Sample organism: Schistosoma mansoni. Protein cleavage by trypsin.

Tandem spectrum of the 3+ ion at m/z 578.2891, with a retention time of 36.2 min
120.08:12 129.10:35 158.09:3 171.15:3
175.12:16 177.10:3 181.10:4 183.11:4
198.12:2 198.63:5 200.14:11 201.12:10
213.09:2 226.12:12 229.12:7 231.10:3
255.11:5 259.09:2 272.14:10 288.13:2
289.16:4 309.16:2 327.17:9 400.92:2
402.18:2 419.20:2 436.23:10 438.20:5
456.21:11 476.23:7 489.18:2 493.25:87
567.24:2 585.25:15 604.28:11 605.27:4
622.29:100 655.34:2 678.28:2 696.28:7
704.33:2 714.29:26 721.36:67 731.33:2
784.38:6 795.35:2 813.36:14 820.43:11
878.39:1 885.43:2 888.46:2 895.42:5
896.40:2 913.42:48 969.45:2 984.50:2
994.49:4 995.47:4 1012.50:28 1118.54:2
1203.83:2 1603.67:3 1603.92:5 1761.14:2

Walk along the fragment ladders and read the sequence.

The precursor is at m/z 578.2891, its charge is 3+, and its neutral mass is 1731.845 Da.

The y-ion series, read from the C-terminus, with a start of 19.018 (water plus a proton):
y1 175.12: +156.10 = R
y2 289.16: +114.04 = N
y3 436.23: +147.07 = F
y4 493.25: +57.02 = G
y5 622.29: +129.04 = E
y6 721.36: +99.07 = V
y7 820.43: +99.07 = V
Last y ion to whole peptide (MH+): 912.42 = a stretch that the mass alone does not identify

b ladder (N-terminus first), start = proton (1.007):
b2 200.14: +199.13 = a gap that could be A + K
b ion 655.34: +455.20 = a stretch that the mass alone does not identify
b ion 784.38: +129.04 = E
b ion 913.42: +129.04 = E
b ion 1012.50: +99.08 = V

Result: [199.13 Da][455.20 Da]EEVVEGFNR, incomplete where a mass is shown.

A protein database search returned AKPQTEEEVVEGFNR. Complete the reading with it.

The gap of 199.13 is AK, calculated 199.132.
The gap of 455.20 is PQTE, calculated 455.202.
Calculated mass 1731.843 Da; observed 1731.845 Da.

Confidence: 90%
Alternatives: KAPQTEEEVVEGFNR, 5%
Fragment ions, assuming the first: 175.12 (y1), 289.16 (y2), 436.23 (y3), 493.25 (y4), 622.29 (y5), 721.36 (y6), 820.43 (y7), 604.28 (y10^2+), 200.14 (b2), 655.34 (b6), 784.38 (b7), 913.42 (b8), 1012.50 (b9), 158.09 (y1-NH3), 272.14 (y2-NH3), 419.20 (y3-NH3), 476.23 (y4-NH3), 605.27 (y5-NH3), 704.33 (y6-NH3), 183.11 (b2-NH3), 895.42 (b8-H2O), 896.40 (b8-NH3), 994.49 (b9-H2O), 995.47 (b9-NH3), 885.43 (a8), 984.50 (a9), 198.12 (int. PQ-CO), 201.12 (int. EV-CO), 213.09 (int. TE-H2O), 226.12 (int. PQ), 229.12 (int. EV), 231.10 (int. TE), 259.09 (int. EE), 309.16 (int. PQT-H2O), 327.17 (int. PQT), 456.21 (int. PQTE), 489.18 (int. TEEE), 585.25 (int. PQTEE), 714.29 (int. PQTEEE), 120.08 (F immonium)